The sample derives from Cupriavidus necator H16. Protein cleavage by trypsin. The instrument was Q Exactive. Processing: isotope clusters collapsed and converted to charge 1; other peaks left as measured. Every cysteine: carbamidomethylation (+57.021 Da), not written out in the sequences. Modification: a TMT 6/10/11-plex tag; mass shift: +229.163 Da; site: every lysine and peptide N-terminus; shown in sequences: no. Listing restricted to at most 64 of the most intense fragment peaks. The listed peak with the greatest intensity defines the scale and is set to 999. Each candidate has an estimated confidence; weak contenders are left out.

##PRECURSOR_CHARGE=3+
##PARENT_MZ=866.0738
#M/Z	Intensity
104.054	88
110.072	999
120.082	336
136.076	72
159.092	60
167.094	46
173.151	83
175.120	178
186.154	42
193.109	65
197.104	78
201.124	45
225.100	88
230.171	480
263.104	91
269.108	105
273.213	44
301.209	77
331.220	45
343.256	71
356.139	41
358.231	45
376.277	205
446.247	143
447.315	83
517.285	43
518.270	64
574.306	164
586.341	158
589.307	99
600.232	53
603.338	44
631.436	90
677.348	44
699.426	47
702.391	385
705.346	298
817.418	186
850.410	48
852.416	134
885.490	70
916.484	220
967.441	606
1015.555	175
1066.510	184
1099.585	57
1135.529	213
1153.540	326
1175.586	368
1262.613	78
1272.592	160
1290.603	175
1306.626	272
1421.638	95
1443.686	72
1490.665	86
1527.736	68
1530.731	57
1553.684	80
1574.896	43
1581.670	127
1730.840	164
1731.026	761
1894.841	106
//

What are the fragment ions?
- 104.054: imm M
- 110.072: imm H
- 120.082: imm F
- 175.120: y1
- 197.104: internal SH-CO
- 225.100: internal SH
- 230.171: intact tag
- 263.104: internal FD
- 269.108: internal HM
- 331.220: b1
- 356.139: internal SHM
- 446.247: b2
- 517.285: b3
- 518.270: y5
- 574.306: b4
- 589.307: y6
- 677.348: a5
- 702.391: y7
- 705.346: b5
- 817.418: y8
- 852.416: b6
- 916.484: y9
- 967.441: b7
- 1015.555: y10
- 1066.510: b8
- 1135.529: b9-H2O
- 1153.540: b9
- 1175.586: y11
- 1262.613: a10
- 1272.592: b10-H2O
- 1290.603: b10
- 1306.626: y12
- 1421.638: b11
- 1443.686: y13
- 1530.731: y14
- 1553.684: a12
- 1581.670: b12
- 1894.841: b15

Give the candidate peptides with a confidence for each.
TDAGMFDVSHMCVVDLAGANTR
Estimated confidence: almost certain

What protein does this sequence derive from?
Aminomethyltransferase (gcvT, Q0K5P5), residues 43 to 64.

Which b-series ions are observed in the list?
b1, b2, b3, b4, b5, b6, b7, b8, b9, b10, b11, b12 and b15.